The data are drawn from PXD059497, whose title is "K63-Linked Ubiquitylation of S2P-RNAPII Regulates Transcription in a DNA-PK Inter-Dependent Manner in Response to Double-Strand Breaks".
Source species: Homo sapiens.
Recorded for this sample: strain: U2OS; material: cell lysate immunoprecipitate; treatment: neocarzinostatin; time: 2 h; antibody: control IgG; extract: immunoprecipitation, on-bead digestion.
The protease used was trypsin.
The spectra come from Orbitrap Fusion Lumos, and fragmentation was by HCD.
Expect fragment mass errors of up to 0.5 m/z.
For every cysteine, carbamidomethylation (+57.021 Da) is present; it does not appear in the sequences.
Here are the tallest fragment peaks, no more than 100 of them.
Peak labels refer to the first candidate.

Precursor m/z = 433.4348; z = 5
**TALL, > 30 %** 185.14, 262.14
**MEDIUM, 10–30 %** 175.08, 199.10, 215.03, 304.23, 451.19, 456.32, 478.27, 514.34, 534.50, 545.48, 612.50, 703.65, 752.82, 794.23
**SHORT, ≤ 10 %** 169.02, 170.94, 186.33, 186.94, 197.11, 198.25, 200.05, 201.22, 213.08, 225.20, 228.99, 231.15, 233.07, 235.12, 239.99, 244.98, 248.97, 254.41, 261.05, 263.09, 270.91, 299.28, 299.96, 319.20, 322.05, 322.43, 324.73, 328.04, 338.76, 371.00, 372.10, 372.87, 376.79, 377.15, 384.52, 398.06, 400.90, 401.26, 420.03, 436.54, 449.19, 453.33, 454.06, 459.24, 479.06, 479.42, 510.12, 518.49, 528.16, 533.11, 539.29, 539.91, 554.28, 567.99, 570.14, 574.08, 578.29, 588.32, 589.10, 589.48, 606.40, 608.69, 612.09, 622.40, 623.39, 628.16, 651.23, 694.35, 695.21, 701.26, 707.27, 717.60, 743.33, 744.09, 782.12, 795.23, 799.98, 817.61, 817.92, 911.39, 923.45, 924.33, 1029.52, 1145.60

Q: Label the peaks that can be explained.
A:
* 262.14 = y2
* 185.14 = a2
* 175.08 = y1
* 545.48 = y14³⁺
* 478.27 = y4
* 752.82 = y13²⁺
* 703.65 = y12²⁺
* 794.23 = y7
* 694.35 = y12-H2O²⁺
* 377.15 = y3
* 588.32 = y5-H2O
* 606.40 = y5
* 707.27 = y6
* 213.08 = b2
* 817.61 = y14²⁺
* 923.45 = y8
* 795.23 = y7 isotope

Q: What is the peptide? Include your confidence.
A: VLEGMEVVRKVESTKTDSR
ID confidence: 0.99

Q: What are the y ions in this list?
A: y1, y2, y3, y4, y5, y6, y7, y8, y12, y13 and y14.

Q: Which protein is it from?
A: Peptidyl-prolyl cis-trans isomerase B (PPIB, P23284), residues 172 to 190.

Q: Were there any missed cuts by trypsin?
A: The count is 3, after R9, K10 and K15.